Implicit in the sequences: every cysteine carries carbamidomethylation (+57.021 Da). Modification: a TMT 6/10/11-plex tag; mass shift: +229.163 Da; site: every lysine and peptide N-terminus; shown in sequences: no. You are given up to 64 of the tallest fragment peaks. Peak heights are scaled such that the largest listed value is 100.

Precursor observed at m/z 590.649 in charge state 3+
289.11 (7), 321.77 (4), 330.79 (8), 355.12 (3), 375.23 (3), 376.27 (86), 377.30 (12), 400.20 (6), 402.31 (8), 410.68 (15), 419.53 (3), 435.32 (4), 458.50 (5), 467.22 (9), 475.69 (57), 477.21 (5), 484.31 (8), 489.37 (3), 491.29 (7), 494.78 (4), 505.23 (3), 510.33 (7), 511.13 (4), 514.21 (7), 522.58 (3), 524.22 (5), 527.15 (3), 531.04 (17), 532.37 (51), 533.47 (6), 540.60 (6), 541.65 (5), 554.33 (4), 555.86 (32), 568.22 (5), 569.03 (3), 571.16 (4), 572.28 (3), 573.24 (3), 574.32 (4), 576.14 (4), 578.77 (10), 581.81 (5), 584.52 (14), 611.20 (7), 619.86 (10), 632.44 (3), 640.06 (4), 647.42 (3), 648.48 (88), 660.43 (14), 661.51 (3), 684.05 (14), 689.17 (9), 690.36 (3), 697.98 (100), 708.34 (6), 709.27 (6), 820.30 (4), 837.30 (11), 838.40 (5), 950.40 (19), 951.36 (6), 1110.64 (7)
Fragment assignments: {"y1": 376.27, "y3": 532.37, "y4": 660.43, "y4^2+": 330.79, "y6^2+": 467.22, "b2": 524.22, "b4": 708.34, "b5": 837.30, "b6": 950.40, "b6^2+": 475.69, "b7": 1110.64, "b7^2+": 555.86, "b8^2+": 619.86, "b9^2+": 648.48, "b10^2+": 697.98, "y5^2+ or b5-18^2+": 410.68, "y10^2+ or b10-18^2+": 689.17, "y1 M+1": 377.30, "y3 M+1": 533.47, "y4 M+1": 661.51, "b5 M+1": 838.40, "b6 M+1": 951.36}
Top candidate: YMSPELCQGVK
Match confidence: 0.99
Theoretical neutral mass: 1768.9258 Da
Protein match: Serine/threonine-protein kinase Nek9 (NEK9, Q8TD19)
Precursor neutral mass: 1768.925 Da

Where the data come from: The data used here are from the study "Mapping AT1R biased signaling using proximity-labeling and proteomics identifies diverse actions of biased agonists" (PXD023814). Source species: Homo sapiens. Conditions of this sample: material: cells (streptavidin-enriched proximity-labeled proteins); genotype: doxycycline-inducible AT1R-APEX overexpression; extract: biotin-streptavidin enrichment; method: TMT multiplexed labeling, Orbitrap. Proteins were proteolysed with trypsin. Fragmentation mode: CID. Low-resolution MS/MS; allow 0.5 m/z on fragment masses.